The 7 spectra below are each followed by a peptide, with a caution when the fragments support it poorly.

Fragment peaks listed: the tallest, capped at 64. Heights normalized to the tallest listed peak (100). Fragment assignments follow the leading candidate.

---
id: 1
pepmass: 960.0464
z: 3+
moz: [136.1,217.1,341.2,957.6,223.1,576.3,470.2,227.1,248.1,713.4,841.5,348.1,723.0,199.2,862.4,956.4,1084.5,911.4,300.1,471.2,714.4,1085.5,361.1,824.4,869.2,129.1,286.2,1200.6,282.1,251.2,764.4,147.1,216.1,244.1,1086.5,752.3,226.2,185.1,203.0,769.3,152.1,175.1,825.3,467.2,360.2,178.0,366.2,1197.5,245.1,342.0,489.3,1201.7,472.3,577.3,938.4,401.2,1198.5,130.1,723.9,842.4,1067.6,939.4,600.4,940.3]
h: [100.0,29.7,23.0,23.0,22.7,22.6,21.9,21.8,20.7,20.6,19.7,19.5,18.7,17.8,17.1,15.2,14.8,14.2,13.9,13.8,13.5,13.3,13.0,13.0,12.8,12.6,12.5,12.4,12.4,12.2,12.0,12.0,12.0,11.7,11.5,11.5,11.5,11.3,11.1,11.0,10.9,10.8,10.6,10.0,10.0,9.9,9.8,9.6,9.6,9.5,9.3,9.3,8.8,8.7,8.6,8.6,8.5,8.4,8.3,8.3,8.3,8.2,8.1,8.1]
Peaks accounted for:
| m/z | ion |
|---|---|
| 147.1 | y1+ |
| 248.1 | y2+ |
| 361.1 | y3+ |
| 489.3 | y4+ |
| 576.3 | y5+ |
| 713.4 | y6+ |
| 841.5 | y7+ |
| 956.4 | y8+ |
| 1085.5 | y9+ |
| 1200.6 | y10+ |
| 723.0 | y12++ |
| 957.6 | y16++ |
| 251.2 | b2+ |
| 366.2 | b3+ |
| 467.2 | b4+ |
| 129.1 | y1-H2O+ |
| 348.1 | b3-H2O+ |
| 752.3 | b7-H3PO4+ |
| 223.1 | a2+ |
| 136.1 | Y immonium |
| 577.3 | y5+ 13C |
| 842.4 | y7+ 13C |
| 1086.5 | y9+ 13C |
| 1201.7 | y10+ 13C |
Best candidate: YSDTTDS[Phospho]DPENEPFDEDQHSQITK
Posterior probability: 70%
Close rivals: YSDTT[Phospho]DSDPENEPFDEDQHSQITK, 20%
Protein match: Phosphatidylinositol 3,4,5-trisphosphate 3-phosphatase and dual-specificity protein phosphatase PTEN (Pten, O08586)
Location: 379-402
Protein's organism: Mus musculus

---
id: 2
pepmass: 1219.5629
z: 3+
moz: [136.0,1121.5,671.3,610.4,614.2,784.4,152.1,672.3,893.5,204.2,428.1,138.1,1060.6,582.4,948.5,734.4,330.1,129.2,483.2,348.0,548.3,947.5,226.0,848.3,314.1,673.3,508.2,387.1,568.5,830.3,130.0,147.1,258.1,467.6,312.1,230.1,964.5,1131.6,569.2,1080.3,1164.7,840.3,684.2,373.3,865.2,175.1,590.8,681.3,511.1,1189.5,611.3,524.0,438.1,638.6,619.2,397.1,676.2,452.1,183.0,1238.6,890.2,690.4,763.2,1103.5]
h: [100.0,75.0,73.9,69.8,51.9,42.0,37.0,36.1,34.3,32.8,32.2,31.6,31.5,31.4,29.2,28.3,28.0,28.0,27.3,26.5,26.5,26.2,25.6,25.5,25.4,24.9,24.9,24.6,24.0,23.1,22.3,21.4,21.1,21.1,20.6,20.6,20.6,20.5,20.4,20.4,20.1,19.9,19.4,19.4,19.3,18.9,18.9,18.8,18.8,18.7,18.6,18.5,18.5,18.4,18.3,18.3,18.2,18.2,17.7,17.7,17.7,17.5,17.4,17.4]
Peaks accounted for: no ion series assigned
Best candidate: unknown

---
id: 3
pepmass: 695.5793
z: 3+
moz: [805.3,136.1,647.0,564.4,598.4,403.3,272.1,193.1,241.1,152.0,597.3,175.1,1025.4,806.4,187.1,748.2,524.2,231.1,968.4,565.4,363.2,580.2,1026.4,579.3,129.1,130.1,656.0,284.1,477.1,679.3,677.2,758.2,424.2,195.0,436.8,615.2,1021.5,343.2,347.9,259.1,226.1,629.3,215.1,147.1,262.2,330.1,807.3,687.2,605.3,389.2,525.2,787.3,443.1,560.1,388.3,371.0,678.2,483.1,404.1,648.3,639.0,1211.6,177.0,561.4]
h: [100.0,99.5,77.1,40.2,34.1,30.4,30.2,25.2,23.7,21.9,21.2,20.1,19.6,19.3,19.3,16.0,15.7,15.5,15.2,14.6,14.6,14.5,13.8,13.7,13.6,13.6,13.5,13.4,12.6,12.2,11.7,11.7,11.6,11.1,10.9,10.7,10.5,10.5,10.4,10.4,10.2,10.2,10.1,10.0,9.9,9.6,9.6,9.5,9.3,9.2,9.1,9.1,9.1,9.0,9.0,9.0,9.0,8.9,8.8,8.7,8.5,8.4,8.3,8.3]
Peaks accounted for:
| m/z | ion |
|---|---|
| 175.1 | y1+ |
| 262.2 | y2+ |
| 363.2 | y3+ |
| 477.1 | y4+ |
| 564.4 | y5+ |
| 679.3 | y6+ |
| 259.1 | b2+ |
| 388.3 | b3+ |
| 560.1 | b5+ |
| 403.3 | y8-H3PO4++ |
| 968.4 | y9-H3PO4+ |
| 1025.4 | y10-H3PO4+ |
| 241.1 | b2-H2O+ |
| 758.2 | b7-H2O+ |
| 231.1 | a2+ |
| 748.2 | y7-H3PO4+ or a7+ |
| 136.1 | Y immonium |
| 565.4 | y5+ 13C |
| 1026.4 | y10-H3PO4+ 13C |
Best candidate: EEEGDSEGEGYGS[Phospho]DSNTSR
Posterior probability: 98%
Molecular formula: C76H114N23O44P
Protein match: Testis-expressed protein 2 (Tex2, Q6ZPJ0)
Location: 346-364
Protein's organism: Mus musculus

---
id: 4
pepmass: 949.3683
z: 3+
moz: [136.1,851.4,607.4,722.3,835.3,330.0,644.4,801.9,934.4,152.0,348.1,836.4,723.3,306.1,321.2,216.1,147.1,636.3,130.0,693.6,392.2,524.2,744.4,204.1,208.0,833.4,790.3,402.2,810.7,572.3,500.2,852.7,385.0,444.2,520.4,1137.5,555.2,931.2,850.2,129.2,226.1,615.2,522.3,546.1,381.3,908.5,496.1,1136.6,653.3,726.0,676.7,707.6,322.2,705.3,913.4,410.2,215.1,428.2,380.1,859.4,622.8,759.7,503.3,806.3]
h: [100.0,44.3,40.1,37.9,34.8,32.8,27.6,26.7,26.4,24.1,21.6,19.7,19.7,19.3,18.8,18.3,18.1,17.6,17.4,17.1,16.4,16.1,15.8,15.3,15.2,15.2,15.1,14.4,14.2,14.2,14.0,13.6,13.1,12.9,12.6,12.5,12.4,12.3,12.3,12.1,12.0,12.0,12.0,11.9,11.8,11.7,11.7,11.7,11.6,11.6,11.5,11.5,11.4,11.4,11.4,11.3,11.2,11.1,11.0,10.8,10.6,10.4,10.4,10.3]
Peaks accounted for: no ion series assigned
Best candidate: no reliable match

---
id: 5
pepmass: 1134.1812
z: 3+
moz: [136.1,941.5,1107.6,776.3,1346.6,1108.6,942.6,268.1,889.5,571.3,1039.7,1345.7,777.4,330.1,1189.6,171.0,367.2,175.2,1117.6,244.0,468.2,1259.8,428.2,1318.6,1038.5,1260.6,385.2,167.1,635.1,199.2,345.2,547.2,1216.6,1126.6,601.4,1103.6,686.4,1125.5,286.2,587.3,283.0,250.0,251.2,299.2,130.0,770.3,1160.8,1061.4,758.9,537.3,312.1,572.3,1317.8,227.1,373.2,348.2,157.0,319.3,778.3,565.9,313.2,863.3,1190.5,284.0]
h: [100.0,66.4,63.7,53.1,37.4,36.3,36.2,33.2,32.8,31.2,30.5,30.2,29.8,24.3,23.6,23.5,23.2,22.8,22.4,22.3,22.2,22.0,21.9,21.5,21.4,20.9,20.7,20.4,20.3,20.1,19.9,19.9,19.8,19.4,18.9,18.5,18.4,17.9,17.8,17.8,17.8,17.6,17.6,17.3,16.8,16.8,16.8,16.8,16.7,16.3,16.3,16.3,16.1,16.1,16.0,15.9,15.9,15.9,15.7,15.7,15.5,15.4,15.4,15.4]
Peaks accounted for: no ion series assigned
Best candidate: no confident match

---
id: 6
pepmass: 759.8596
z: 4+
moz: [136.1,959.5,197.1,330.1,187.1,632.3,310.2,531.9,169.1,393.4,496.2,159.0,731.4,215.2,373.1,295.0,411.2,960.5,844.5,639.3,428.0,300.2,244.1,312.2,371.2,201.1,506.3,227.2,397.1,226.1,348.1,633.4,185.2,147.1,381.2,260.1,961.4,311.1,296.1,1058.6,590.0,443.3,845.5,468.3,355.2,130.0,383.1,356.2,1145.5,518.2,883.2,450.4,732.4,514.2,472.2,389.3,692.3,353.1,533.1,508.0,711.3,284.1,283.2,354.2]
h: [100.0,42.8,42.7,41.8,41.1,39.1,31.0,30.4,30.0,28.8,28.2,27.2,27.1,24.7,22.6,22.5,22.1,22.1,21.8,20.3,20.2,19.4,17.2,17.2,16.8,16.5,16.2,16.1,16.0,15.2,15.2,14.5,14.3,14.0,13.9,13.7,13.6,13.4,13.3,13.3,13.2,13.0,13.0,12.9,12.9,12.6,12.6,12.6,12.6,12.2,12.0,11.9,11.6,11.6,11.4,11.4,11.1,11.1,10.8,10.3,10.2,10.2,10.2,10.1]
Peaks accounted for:
| m/z | ion |
|---|---|
| 147.1 | y1+ |
| 260.1 | y2+ |
| 389.3 | y3+ |
| 518.2 | y4+ |
| 632.3 | y5+ |
| 731.4 | y6+ |
| 844.5 | y7+ |
| 959.5 | y8+ |
| 1058.6 | y9+ |
| 1145.5 | y10+ |
| 187.1 | b2+ |
| 300.2 | b3+ |
| 496.2 | b5+ |
| 159.0 | a2+ |
| 468.3 | a5+ |
| 633.4 | y5+ 13C |
| 732.4 | y6+ 13C |
| 845.5 | y7+ 13C |
| 960.5 | y8+ 13C |
Best candidate: ADLPVITIDPAS[Phospho]PQS[Phospho]PESVDLVNEELK
Posterior probability: 60%
Close rivals: ADLPVIT[Phospho]IDPASPQS[Phospho]PESVDLVNEELK, 20%; ADLPVIT[Phospho]IDPAS[Phospho]PQSPESVDLVNEELK, 10%
Protein match: Sodium/hydrogen exchanger 1 (Slc9a1, Q61165)
Location: 716-742
Protein's organism: Mus musculus

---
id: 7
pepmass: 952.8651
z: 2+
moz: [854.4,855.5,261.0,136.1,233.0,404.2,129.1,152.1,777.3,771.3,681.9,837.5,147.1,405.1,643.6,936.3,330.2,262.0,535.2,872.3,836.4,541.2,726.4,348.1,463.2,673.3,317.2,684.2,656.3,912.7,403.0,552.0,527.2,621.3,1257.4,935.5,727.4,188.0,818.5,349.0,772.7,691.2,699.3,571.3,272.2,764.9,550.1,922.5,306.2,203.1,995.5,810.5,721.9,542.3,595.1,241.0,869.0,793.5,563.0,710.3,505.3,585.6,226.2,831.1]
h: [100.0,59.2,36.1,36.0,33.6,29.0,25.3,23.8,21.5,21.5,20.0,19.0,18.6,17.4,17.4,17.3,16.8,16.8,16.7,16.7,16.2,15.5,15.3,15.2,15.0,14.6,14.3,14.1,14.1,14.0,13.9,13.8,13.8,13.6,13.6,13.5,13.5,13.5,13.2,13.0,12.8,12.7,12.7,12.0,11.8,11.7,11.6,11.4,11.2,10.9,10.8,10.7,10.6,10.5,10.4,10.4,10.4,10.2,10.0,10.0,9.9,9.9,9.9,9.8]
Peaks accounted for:
| m/z | ion |
|---|---|
| 147.1 | y1+ |
| 317.2 | y3+ |
| 404.2 | y4+ |
| 541.2 | y5+ |
| 656.3 | y6+ |
| 721.9 | y13++ |
| 261.0 | b2+ |
| 348.1 | b3+ |
| 463.2 | b4+ |
| 550.1 | b5+ |
| 995.5 | b9+ |
| 129.1 | y1-H2O+ |
| 233.0 | a2+ |
Best candidate: MESDSDSDKSS[Phospho]DHSGLK
Posterior probability: 45%
Close rivals: MESDSDSDKS[Phospho]SDHSGLK, 35%; MESDSDS[Phospho]DKSSDHSGLK, 15%
Protein match: Hepatoma-derived growth factor-related protein 2 (Hdgfl2, Q3UMU9)
Location: 140-156
Protein's organism: Mus musculus

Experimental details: organism=Mus musculus. MS used: Orbitrap Fusion Lumos. Fragment masses are of low resolution, good to about 0.5 m/z.